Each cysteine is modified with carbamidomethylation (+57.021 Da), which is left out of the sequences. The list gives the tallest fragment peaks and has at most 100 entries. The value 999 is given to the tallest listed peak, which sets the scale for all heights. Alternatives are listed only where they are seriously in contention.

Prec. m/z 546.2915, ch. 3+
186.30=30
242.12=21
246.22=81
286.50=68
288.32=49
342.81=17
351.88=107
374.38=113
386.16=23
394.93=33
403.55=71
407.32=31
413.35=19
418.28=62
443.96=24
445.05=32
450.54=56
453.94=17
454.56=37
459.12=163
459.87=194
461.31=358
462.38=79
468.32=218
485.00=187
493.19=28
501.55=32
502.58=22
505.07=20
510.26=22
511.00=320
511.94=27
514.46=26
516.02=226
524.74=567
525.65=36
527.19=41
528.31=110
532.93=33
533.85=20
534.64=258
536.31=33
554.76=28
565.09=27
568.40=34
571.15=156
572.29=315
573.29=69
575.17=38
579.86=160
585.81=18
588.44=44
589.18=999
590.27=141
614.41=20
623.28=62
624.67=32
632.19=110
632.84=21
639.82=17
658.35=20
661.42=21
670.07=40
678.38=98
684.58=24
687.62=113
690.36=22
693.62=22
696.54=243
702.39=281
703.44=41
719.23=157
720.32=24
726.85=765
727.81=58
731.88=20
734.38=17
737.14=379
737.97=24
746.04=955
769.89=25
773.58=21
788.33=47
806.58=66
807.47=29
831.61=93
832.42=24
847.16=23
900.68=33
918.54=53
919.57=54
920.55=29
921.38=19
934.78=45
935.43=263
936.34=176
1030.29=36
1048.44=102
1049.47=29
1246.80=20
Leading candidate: KNESIFSEIQSQVK - 99%
Modified residues: none
Molecular formula: C71H117N19O25
Theoretical neutral mass: 1635.8468 Da
Share of listed intensity explained: 60%
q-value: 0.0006
From protein: Mitochondrial outer membrane protein porin 2 (VDAC2, Q6L5I5)
Location: 53-66
Taxon: Oryza sativa
Annotated peaks:
y2: 246.22
y6++: 351.88
y3: 374.38
b4: 459.12
y4: 461.31
y4 isotope: 462.38
b8++: 468.32
b9-H2O++: 516.02
b9++: 524.74
b5: 572.29
b5 isotope: 573.29
b10-H2O++: 579.86
y5 or b10++: 589.18
b11++: 632.19
b12++: 696.54
y6: 702.39
y6 isotope: 703.44
b6: 719.23
b6 isotope: 720.32
b13-H2O++: 737.14
b13++: 746.04
y7: 831.61
y7 isotope: 832.42
y8: 918.54
b8: 935.43
b8 isotope: 936.34
b9: 1048.44
b9 isotope: 1049.47

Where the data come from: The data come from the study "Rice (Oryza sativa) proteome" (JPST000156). Sample species: Oryza sativa. Cleavage enzyme: trypsin. Recorded on LTQ Orbitrap. The fragment scans are low resolution (about ±0.5 m/z).